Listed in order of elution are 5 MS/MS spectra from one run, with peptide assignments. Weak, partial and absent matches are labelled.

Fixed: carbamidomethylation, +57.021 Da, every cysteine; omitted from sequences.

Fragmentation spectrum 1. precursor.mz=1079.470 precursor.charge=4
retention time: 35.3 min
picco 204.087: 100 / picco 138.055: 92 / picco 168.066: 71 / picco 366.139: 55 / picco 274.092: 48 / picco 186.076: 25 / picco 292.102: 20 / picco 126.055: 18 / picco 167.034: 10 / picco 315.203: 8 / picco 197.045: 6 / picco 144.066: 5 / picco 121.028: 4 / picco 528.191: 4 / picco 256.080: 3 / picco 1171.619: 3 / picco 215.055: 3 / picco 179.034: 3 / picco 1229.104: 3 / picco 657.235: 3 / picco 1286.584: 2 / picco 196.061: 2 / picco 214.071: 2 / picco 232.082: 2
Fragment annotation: no ion series assigned
Candidate sequences: no confident match
Neutral mass: 4313.851 Da

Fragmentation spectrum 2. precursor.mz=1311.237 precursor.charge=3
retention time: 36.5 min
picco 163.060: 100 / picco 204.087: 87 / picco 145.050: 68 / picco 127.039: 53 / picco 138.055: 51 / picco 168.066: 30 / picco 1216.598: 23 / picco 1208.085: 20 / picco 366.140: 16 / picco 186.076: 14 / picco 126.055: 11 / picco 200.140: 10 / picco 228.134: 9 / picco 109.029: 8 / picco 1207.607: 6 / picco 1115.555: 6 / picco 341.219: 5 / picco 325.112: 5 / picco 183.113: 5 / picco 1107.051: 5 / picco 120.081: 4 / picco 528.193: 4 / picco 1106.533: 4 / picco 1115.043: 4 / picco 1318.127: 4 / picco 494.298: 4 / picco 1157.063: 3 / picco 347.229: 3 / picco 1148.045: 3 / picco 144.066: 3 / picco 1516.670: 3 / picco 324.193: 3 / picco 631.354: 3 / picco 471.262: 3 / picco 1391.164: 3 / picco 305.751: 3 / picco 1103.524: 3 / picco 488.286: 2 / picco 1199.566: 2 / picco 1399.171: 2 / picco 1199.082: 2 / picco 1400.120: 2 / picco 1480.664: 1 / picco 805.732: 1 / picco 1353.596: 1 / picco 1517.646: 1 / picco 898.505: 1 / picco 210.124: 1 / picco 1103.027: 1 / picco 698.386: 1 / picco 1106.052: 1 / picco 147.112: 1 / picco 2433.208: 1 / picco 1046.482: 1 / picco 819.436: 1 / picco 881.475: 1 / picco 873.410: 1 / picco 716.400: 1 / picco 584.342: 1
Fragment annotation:
mz,ion
120.081,imm(F)
138.055,HexNAc fragment
144.066,HexNAc fragment
147.112,y1
168.066,HexNAc-2H2O
186.076,HexNAc-H2O
200.140,a2
204.087,HexNAc
210.124,b2-H2O
228.134,b2
324.193,b3-NH3
341.219,b3
347.229,y3
366.140,HexHexNAc
471.262,b4-NH3
488.286,b4
494.298,y4
528.193,Hex2HexNAc
584.342,b5-NH3
631.354,y5
698.386,b6-H2O
716.400,b6
819.436,y7
898.505,b8-H2O
1216.598,Y1²⁺
1318.127,Y2²⁺
1399.171,Y3²⁺
Candidate sequences:
  QVLFLDTVYGN[+1702.5813]CSTHFTVK: fairly confident, 90%
Modified residues: an N-glycan of composition HexNAc2Hex8 on N11 | Theoretical neutral mass: 3930.6749 Da | Neutral mass: 3930.689 Da | Residues whose order the peaks leave open: Q1-V2, L5-D6, T7-C12, S13-T14, T17-V18

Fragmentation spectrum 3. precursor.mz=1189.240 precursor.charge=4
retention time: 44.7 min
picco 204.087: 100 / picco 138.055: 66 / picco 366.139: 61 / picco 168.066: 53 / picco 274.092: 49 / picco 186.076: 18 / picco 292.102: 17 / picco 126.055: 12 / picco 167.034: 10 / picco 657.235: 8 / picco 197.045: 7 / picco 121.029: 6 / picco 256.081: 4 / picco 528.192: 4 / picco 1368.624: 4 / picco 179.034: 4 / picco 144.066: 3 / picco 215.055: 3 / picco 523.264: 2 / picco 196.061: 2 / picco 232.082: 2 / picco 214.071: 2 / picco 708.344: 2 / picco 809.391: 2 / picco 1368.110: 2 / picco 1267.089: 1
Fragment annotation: no ion series assigned
Candidate sequences: not identified
Neutral mass: 4752.931 Da

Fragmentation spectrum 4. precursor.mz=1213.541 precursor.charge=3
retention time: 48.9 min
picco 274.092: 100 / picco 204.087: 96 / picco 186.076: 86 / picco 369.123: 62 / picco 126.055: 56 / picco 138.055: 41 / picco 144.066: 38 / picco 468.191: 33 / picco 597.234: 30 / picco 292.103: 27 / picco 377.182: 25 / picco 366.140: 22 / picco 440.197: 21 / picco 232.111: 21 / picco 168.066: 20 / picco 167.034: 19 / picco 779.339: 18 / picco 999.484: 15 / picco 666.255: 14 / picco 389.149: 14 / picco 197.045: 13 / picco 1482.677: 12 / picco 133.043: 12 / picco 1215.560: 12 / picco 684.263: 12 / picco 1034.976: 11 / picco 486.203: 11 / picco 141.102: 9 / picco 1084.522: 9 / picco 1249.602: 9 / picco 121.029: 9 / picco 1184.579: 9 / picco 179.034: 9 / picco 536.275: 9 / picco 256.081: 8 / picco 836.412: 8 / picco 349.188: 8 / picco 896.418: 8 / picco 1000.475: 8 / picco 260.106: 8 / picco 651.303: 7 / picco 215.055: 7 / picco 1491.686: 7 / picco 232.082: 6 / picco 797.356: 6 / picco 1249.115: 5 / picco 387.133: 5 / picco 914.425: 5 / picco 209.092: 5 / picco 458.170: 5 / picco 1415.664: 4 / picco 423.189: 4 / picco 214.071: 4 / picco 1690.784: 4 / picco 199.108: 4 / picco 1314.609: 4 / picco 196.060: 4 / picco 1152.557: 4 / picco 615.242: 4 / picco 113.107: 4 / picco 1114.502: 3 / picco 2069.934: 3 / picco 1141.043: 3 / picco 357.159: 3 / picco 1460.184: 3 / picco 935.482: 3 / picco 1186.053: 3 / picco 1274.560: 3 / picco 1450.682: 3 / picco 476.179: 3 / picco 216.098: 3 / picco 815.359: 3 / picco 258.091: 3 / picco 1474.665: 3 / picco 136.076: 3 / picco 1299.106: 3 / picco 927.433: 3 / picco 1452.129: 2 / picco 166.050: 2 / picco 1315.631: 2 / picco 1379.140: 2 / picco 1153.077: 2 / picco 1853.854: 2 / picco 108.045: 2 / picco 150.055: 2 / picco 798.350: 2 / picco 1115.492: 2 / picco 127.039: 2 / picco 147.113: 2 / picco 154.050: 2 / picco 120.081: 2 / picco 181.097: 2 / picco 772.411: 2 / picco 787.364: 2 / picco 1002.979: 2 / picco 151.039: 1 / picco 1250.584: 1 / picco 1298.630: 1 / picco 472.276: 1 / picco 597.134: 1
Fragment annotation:
mz,ion
120.081,imm(F)
133.043,imm(C(cam))
136.076,imm(Y)
138.055,HexNAc fragment
144.066,HexNAc fragment
147.113,y1
168.066,HexNAc-2H2O
186.076,HexNAc-H2O
199.108,a2
204.087,HexNAc
209.092,b2-H2O
216.098,int. SQ
232.111,int. CV-CO
258.091,int. PC
260.106,int. CV
274.092,NeuAc-H2O
292.103,NeuAc
349.188,int. YGK
357.159,int. PCV
366.140,HexHexNAc
369.123,b3-H2O
377.182,int. FQT
387.133,b3
389.149,int. CVE
423.189,y3
468.191,b4-H2O
472.276,y4-CH4SO
476.179,int. CVES
486.203,b4
536.275,y4
597.234,b5-H2O
615.242,b5
651.303,y5
684.263,b6-H2O
787.364,a7
797.356,b7-H2O
815.359,b7
836.412,y7
896.418,b8-H2O
914.425,b8
927.433,y15²⁺
935.482,y8-CH4SO
999.484,y8
1002.979,y17-CH4SO²⁺
1034.976,y17²⁺
1084.522,y18²⁺
1114.502,y9
1141.043,y19²⁺
1184.579,y20²⁺
1215.560,y10
1249.115,y21²⁺
1274.560,b11-H2O
1298.630,y22²⁺
1314.609,y11
1415.664,y12
1491.686,Y0²⁺
1690.784,y14
1853.854,y15
Candidate sequences:
  EPCVESLVSQYFQTVTDYGKDLM[+15.9949]EK plus O-linked sugar of composition HexNAc1Hex1NeuAc1 (+656.228 Da), site not determined: fairly confident, 90%
Neutral mass: 3637.601 Da

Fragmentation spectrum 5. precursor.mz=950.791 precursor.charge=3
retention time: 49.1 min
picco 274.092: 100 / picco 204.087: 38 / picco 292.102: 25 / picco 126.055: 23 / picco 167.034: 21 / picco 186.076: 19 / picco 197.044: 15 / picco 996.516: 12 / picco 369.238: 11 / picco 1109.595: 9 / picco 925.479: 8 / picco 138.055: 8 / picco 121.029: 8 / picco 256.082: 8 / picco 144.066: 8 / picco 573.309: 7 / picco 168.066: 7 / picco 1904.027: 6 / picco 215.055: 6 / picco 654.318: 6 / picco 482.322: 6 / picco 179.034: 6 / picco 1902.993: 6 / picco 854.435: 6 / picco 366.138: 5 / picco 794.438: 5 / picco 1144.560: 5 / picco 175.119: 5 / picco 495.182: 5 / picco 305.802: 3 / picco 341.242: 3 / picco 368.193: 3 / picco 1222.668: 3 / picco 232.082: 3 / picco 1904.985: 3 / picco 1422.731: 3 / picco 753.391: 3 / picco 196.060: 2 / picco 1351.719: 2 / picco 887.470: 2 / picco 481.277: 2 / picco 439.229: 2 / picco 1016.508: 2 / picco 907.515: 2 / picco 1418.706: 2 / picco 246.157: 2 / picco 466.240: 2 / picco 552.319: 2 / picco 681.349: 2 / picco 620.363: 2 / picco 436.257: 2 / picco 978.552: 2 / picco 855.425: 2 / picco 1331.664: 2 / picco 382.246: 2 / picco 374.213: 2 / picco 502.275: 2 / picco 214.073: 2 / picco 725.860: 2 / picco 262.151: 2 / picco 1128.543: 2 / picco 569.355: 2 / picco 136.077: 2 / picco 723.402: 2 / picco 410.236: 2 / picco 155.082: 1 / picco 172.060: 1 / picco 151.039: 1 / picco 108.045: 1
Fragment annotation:
mz,ion
138.055,HexNAc fragment
144.066,HexNAc fragment
155.082,int. GP
168.066,HexNAc-2H2O
175.119,y1
186.076,HexNAc-H2O
204.087,HexNAc
262.151,y2
274.092,NeuAc-H2O
292.102,NeuAc
366.138,HexHexNAc
368.193,y7-H2O²⁺
382.246,a5
410.236,b5
466.240,y4
481.277,b6
552.319,b7
654.318,y6
681.349,b8
753.391,y7
794.438,b9
854.435,y8
907.515,b10
925.479,y9
978.552,b11
996.516,y10
1109.595,y11
1222.668,y12
1351.719,y13
1422.731,y14
1902.993,Y0
Candidate sequences:
  LAGPAAAELLAATVSTGFSR + O-linked sugar of composition HexNAc1Hex1NeuAc2 (+947.323 Da) (site open): fairly confident, 90%
Neutral mass: 2849.351 Da

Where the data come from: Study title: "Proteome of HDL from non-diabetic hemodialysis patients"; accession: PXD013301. Sample organism: Homo sapiens. Digestion protease: trypsin. Instrument of acquisition: Q Exactive.